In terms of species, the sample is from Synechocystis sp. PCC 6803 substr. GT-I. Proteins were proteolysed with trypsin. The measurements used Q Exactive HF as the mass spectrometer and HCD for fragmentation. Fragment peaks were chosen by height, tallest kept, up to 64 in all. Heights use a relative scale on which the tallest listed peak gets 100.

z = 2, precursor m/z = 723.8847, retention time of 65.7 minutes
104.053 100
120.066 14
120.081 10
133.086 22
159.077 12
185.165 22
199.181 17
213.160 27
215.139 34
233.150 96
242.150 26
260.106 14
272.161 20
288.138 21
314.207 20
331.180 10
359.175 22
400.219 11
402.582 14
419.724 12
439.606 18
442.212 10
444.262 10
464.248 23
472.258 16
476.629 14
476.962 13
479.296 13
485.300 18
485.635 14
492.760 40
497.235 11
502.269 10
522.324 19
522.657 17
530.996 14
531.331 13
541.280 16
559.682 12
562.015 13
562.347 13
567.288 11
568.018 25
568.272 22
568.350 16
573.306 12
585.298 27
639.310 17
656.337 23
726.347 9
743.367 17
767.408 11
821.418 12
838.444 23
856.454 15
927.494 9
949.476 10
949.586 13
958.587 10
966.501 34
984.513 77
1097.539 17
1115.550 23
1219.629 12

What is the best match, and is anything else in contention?
#1 SALQNAASIAGMVLT: confident

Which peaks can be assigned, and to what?
* 104.05 = immonium M
* 120.07 = y1
* 159.08 = b2
* 185.17 = internal-VL-CO
* 213.16 = internal-VL
* 215.14 = y2-H2O
* 233.15 = y2
* 242.15 = internal-LQ
* 260.11 = internal-AGM
* 272.16 = b3
* 288.14 = internal-GMV
* 314.21 = y3-H2O
* 359.18 = internal-AGMV
* 400.22 = b4
* 497.24 = b5-NH3
* 502.27 = y5-H2O
* 567.29 = b6-H2O
* 568.27 = b6-NH3
* 573.31 = y6-H2O
* 585.30 = b6
* 639.31 = b7-NH3
* 656.34 = b7
* 726.35 = b8-NH3
* 743.37 = b8
* 838.44 = b9-H2O
* 856.45 = b9
* 927.49 = b10
* 966.50 = b11-H2O
* 984.51 = b11
* 1097.54 = b12-H2O
* 1115.55 = b12

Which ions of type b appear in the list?
b2, b3, b4, b6, b7, b8, b9, b10, b11 and b12.

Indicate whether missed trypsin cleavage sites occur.
Zero missed sites.

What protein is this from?
Chaperonin GroEL 2 (groEL2, P22034), residues 504 to 518; it is shared, with other genes numbering 1.

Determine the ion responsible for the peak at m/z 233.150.
At m/z 233.150 the ion is y2, which denotes the last 2 residues (LT), charge 1+.